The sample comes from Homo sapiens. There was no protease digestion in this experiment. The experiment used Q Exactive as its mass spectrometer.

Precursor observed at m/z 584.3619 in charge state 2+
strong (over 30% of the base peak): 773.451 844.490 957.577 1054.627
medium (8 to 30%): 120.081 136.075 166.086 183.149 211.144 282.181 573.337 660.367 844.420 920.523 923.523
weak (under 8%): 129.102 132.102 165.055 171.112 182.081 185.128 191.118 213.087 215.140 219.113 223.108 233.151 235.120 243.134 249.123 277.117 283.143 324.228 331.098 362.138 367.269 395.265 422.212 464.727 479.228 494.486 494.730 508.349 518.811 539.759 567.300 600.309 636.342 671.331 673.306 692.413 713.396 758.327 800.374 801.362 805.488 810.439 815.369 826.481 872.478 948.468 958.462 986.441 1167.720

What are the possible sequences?
IPIALSGRDIL (secure, 99%)

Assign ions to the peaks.
132.102 y_1
183.149 a_2
185.128 internal IA
211.144 b_2
282.181 internal PIA
324.228 b_3
367.269 a_4
395.265 b_4
508.349 b_5
518.811 b_10^2
573.337 y_5
660.367 y_6
773.451 y_7
826.481 y_8-H2O
844.490 y_8
923.523 b_9
957.577 y_9
1054.627 y_10
Probably mixed in: VM[Oxidation]DLLRQYL/2 at m/z 583.82, with b_3 362.138, y_5 692.413, y_6 805.488, y_7 920.523